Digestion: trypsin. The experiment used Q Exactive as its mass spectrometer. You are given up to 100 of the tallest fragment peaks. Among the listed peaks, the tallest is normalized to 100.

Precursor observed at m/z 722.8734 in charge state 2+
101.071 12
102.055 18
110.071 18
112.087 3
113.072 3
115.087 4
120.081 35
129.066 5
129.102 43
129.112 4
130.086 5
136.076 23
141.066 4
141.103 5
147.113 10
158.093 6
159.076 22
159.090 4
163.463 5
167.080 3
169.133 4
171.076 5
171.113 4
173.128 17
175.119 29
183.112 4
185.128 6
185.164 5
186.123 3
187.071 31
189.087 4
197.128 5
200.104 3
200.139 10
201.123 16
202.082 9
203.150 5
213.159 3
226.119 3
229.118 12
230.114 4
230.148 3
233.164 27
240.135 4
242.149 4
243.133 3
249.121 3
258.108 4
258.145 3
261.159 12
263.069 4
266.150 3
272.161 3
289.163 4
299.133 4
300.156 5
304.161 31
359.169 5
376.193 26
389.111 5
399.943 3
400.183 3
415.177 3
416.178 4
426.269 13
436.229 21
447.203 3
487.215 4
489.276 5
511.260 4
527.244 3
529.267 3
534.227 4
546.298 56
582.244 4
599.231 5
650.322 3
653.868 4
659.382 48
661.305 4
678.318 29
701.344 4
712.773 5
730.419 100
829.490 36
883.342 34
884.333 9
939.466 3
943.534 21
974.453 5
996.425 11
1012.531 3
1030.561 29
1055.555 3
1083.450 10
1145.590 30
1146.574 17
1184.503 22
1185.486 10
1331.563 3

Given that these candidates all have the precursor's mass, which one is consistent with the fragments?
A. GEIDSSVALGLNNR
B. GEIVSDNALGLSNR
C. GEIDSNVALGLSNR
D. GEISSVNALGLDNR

C

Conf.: 99%
Annotated peaks:
| m/z | ion |
|---|---|
| 102.055 | imm E |
| 112.087 | imm R-NH3 |
| 129.112 | imm R |
| 158.093 | y1-NH3 |
| 159.076 | a2 |
| 171.113 | internal VA |
| 173.128 | internal LS-CO |
| 175.119 | y1 |
| 183.112 | internal LS-H2O |
| 185.128 | internal AL |
| 187.071 | b2 |
| 201.123 | internal LS |
| 202.082 | internal SN |
| 229.118 | internal ID |
| 240.135 | internal GLS-H2O |
| 242.149 | internal ALG |
| 243.133 | internal EI |
| 258.145 | internal GLS |
| 272.161 | a3 |
| 289.163 | y2 |
| 300.156 | b3 |
| 359.169 | y3-NH3 |
| 376.193 | y3 |
| 415.177 | b4 |
| 416.178 | internal DSNV |
| 489.276 | y4 |
| 529.267 | y5-NH3 |
| 546.298 | y5 |
| 599.231 | b6-NH3 |
| 659.382 | y6 |
| 730.419 | y7 |
| 829.490 | y8 |
| 943.534 | y9 |
| 1030.561 | y10 |
| 1145.590 | y11 |